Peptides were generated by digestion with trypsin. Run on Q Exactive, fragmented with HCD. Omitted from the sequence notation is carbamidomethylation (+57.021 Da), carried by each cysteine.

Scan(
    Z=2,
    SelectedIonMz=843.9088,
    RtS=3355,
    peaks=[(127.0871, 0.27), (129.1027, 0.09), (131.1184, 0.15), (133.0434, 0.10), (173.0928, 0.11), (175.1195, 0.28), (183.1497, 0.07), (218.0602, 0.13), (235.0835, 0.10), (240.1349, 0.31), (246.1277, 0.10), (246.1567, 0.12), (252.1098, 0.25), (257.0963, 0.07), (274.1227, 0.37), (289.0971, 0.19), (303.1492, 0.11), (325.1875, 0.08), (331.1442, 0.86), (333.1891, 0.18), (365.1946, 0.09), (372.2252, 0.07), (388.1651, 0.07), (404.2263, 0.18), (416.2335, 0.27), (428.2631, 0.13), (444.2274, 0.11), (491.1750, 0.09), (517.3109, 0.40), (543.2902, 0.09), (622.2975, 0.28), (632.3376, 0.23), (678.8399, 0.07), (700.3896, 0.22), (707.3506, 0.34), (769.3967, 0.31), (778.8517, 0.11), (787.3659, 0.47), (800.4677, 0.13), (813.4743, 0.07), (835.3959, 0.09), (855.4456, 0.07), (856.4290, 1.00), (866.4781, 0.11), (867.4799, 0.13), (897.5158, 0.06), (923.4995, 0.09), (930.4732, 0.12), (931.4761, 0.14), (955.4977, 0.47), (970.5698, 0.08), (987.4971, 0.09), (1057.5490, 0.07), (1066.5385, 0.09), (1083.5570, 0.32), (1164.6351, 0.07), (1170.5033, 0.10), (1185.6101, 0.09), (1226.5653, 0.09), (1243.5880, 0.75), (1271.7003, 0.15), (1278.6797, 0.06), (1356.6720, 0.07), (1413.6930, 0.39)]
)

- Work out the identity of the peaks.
  133.0434 imm(C(cam)), 175.1195 y1, 218.0602 internal-CG, 246.1277 a2, 246.1567 y2, 274.1227 b2, 289.0971 internal-CQ, 303.1492 a3, 331.1442 b3, 333.1891 y3, 388.1651 internal-CQV, 404.2263 y4, 416.2335 a4, 444.2274 b4, 491.1750 internal-CGIC, 517.3109 y5, 622.2975 y11++, 632.3376 y6, 678.8399 y12++, 707.3506 y13++, 769.3967 y7, 778.8517 y14-NH3++, 787.3659 y14++, 835.3959 prec-NH3++, 856.4290 y8, 955.4977 y9, 1066.5385 y10-NH3, 1083.5570 y10, 1170.5033 b10, 1226.5653 y11-NH3, 1243.5880 y11, 1356.6720 y12, 1413.6930 y13

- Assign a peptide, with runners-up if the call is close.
  ICGICQVSHN[Deamidated]LASAR, 0.99

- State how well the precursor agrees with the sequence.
  That is an error of +3.1 ppm, since the calculated m/z is 843.9062.

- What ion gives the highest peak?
  m/z 856.4290 is y8: the last 8 residues (SHNLASAR), charge 1+.

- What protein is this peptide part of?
  F420-non-reducing hydrogenase large subunit (HNP85_000520, A0A8T4CLH4), residues 60 to 74 (not unique: other genes encoding it, 9).

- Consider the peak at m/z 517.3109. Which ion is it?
  m/z 517.3109 represents y5, namely the last 5 residues (LASAR), charge 1+.